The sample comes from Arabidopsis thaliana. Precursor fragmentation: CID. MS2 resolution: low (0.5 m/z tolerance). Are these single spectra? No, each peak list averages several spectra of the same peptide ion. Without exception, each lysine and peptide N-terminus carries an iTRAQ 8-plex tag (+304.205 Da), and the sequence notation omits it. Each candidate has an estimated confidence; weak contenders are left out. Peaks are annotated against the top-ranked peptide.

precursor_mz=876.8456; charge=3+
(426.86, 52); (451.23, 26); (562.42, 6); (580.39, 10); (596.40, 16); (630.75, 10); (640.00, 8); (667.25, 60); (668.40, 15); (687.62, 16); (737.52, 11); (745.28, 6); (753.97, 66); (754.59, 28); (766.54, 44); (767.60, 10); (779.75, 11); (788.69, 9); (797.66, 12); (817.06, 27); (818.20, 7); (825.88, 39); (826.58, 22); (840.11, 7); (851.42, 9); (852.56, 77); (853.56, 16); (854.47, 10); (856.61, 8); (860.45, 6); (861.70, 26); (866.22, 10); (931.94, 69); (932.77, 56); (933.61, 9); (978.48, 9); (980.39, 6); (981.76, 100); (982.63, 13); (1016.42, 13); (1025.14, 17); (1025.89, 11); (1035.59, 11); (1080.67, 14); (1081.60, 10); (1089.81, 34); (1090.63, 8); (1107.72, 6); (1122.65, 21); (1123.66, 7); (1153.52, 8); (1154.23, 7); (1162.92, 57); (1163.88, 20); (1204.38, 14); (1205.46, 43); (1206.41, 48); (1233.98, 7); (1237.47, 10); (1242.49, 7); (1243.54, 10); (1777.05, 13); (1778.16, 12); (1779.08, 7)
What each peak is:
ion	m/z
y1	451.23
y2	580.39
y3	667.25
y4	766.54
y6	978.48
y7	1035.59
y8	1122.65
y9	1237.47
y14	1777.05
b1	737.52
b2	852.56
b2 2+	426.86
b5 2+	596.40
b6 2+	640.00
b8 2+	753.97
b9 2+	797.66
b10 2+	825.88
b12 2+	931.94
b13 2+	981.76
b14 2+	1025.14
b15 2+	1089.81
b9-H2O 2+	788.69
b10-H2O 2+	817.06
b15-H2O 2+	1080.67
y3 13C	668.40
y4 13C	767.60
b2 13C	853.56
y8 13C	1123.66
y14 13C	1778.16
Interpretation: KDPLESIDSGVLVSEK
Probability: 99%
Also possible: -
Modified residues: only the fixed ones
Bonds covered: 12 of 15
Protein: Magnesium-chelatase subunit ChlI-1, chloroplastic (CHLI1, P16127)